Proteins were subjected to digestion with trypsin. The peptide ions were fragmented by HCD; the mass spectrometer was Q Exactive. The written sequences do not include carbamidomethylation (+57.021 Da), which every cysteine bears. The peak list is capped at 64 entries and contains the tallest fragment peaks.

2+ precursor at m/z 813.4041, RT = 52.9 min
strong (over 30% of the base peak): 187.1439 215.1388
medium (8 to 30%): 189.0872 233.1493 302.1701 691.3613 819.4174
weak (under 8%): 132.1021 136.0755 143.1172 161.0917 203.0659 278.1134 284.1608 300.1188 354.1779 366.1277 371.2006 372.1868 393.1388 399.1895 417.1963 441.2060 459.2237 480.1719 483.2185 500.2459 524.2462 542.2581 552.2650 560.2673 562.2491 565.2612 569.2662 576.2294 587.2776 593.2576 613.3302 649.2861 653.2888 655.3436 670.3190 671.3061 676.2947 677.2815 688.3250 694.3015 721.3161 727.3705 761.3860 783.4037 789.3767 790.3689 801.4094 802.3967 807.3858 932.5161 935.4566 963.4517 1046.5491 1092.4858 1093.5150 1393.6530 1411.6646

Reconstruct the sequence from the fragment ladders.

Precursor at m/z 813.4041 and 2+, hence neutral mass 1624.794 Da.

y ladder as read from the C-terminus, with water plus a proton (19.018) as the base:
y1 132.1021: +113.0843 = L/I
y2 233.1493: +101.0472 = T
y? 691.3613: +458.2120 = a gap, not read here
y? 819.4174: +128.0561 = Q
y? 1046.5491: +227.1317 = a gap that could be A + R, or L/I + N, or Q + V
y? 1411.6646: +365.1155 = a gap, not read here
Subtracting the last y ion from MH+: 214.14 = a gap that could be L/I + T

From a start of one proton (1.007), the b ions read from the N-terminal end:
b2 215.1388: +214.1315 = a gap that could be L/I + T
b3 302.1701: +87.0313 = S
b4 417.1963: +115.0262 = D
b6 694.3015: +277.1052 = a gap that could be N + Y
b7 807.3858: +113.0843 = L/I
b? 1393.6530: +586.2672 = a gap, not read here
From the last b ion up to MH+ less water: 214.14 = a gap that could be L/I + T

The complement of y 1046.5491 lies 163.06 from b 417.1963: Y
The complement of y 1046.5491 lies 114.04 from b 694.3015: N

These steps get as far as {214.1315}SDYNLQ{458.2120}TL, leaving the gaps open. L is written for L/I.

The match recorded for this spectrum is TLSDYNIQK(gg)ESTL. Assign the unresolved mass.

214.1315 = TL (calculated 214.132)
458.2120 = K(gg)ES (calculated 458.213)
Peptide mass: 1624.794 Da (calculated).

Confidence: 0.99
Annotated peaks: {"a2": 187.1439, "b2": 215.1388, "y2": 233.1493, "y5": 691.3613, "b3": 302.1701, "ST internal": 189.0872, "y6": 819.4174, "imm Y": 136.0755, "y6-NH3": 802.3967, "b7": 807.3858, "y6-H2O": 801.4094, "y11": 1411.6646, "b4": 417.1963, "K(gg)E internal": 372.1868, "SDYN internal": 480.1719, "QK(gg)E internal": 500.2459, "K(gg)E-H2O internal": 354.1779, "YN internal": 278.1134, "b7-H2O": 789.3767, "K(gg)EST internal": 560.2673, "y1": 132.1021, "b3-H2O": 284.1608, "b6": 694.3015, "ST-CO internal": 161.0917, "b11-H2O^2": 688.3250, "QK(gg) internal": 371.2006, "b5-H2O": 562.2491, "b6-NH3": 677.2815, "b4-H2O": 399.1895, "QK(gg)ES internal": 587.2776, "b6-H2O": 676.2947, "IQK(gg)E internal": 613.3302, "b7-NH3": 790.3689, "b11": 1393.6530, "DYN internal": 393.1388, "y8": 1046.5491, "SD internal": 203.0659, "SDY internal": 366.1277}